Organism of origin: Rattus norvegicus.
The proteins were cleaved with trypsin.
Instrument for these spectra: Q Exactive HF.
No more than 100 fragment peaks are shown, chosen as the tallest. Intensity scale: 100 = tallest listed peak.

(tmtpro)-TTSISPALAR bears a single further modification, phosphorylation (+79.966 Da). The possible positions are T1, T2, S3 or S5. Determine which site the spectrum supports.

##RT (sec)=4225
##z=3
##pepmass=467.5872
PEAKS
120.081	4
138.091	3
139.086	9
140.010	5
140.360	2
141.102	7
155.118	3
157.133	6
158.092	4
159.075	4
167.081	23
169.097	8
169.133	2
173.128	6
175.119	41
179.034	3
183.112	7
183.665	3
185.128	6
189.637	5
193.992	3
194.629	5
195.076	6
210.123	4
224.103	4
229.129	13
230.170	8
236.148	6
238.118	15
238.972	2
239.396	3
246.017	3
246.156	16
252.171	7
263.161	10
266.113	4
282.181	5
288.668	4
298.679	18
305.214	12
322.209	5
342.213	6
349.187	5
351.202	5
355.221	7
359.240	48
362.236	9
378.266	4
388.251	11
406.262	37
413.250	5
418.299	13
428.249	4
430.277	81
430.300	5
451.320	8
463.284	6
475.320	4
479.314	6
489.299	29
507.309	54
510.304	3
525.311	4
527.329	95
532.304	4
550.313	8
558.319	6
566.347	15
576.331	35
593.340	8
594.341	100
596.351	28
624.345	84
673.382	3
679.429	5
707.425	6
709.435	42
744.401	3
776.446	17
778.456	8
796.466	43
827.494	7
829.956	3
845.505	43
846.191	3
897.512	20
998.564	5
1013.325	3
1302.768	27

The peptide is (tmtpro)-TTSIS(ph)PALAR; the site is S5. Judged by b3 at 594.341 and b4 at 707.425, the fit is to S5 and not to S3. The signal assigned to b2 at 507.309, b3 at 594.341 and b4 at 707.425 is compatible with S5 and not with T2. The site that agrees with b1 at 406.262, b2 at 507.309 and b3 at 594.341 is S5 and not T1.

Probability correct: 99%
Peaks accounted for:
  594.341 b3
  527.329 y5
  430.277 y4
  507.309 b2
  359.240 y3
  796.466 y8-H3PO4
  709.435 y7-H3PO4
  175.119 y1
  406.262 b1
  576.331 b3-H2O
  489.299 b2-H2O
  596.351 y6-H3PO4
  897.512 y9-H3PO4
  298.679 y6-H3PO4(2+)
  776.446 b5-H3PO4
  246.156 y2
  566.347 a3
  229.129 y2-NH3
  305.214 intact tag
  169.097 int PA
  355.221 y7-H3PO4(2+)
  141.102 int PA-CO
  479.314 a2
  185.128 int AL
  707.425 b4
  157.133 int AL-CO
  342.213 y3-NH3
  413.250 y4-NH3
  282.181 int PAL
  679.429 a4
  378.266 a1
  158.092 y1-NH3
  510.304 y5-NH3